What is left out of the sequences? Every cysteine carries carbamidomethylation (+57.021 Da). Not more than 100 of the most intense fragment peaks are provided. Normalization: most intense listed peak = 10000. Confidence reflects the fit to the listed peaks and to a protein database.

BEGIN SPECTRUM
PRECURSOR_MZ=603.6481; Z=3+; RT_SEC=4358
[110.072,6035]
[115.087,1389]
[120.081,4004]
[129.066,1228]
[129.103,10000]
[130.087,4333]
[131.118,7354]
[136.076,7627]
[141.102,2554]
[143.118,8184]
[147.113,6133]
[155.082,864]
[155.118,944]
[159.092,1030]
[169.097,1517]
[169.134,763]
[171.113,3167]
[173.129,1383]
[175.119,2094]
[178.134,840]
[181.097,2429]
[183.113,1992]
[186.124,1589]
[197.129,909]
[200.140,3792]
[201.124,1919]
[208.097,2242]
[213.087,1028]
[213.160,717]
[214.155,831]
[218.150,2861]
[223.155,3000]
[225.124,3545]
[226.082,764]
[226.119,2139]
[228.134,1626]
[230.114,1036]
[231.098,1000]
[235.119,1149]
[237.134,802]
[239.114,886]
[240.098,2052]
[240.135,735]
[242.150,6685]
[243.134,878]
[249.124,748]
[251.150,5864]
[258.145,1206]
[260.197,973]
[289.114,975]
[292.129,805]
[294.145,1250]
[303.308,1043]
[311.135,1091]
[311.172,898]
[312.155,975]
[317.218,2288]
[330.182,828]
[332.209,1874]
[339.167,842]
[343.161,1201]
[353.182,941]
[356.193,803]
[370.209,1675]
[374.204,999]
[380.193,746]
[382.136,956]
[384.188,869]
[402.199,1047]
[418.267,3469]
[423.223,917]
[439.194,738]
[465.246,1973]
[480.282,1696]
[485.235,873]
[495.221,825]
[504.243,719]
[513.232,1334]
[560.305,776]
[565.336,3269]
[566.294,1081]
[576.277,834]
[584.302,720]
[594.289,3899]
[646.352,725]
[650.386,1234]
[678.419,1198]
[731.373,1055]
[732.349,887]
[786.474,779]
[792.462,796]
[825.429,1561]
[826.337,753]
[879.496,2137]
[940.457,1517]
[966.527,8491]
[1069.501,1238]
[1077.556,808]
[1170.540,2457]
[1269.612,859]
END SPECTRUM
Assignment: AVLQQVTEDGCKYGLK
Reliability: 99%
Formula: C78H129N21O26S
Monoisotopic mass: 1807.9138 Da
Error: +4.8 ppm
Cleavages seen: 10 of 15
Protein: Probable arginine--tRNA ligase, mitochondrial (Rars2, Q3U186)
Residues: 100-115
Measured neutral mass: 1807.922 Da
Stretches of unproven order: A1-V2, L3-Q5, G10-K12
Ion assignments:
| m/z | ion |
|---|---|
| 129.103 | y1-H2O |
| 130.087 | y1-NH3 |
| 136.076 | immonium Y |
| 143.118 | a2 |
| 147.113 | y1 |
| 171.113 | b2 |
| 260.197 | y2 |
| 317.218 | y3 |
| 356.193 | QQV internal |
| 370.209 | LQQ internal |
| 480.282 | y4 |
| 825.429 | y7 |
| 940.457 | y8 |
| 1069.501 | y9 |
| 1170.540 | y10 |
| 1269.612 | y11 |
Looks chimeric with: LQSSNIFTVAK/2 at m/z 604.34, with y2 218.150, b2 242.150, y4 418.267, y5 565.336, y6 678.419, y7 792.462, y8 879.496, y9 966.527

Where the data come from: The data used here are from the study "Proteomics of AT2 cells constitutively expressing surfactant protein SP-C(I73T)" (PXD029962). Sample species: Mus musculus. Recorded for this sample: strain: C57BL/6J; material: isolated lung alveolar type 2 cells; genotype: wild type (WT/CreERT). The proteins had been digested by trypsin. Instrument: Q Exactive HF, HCD.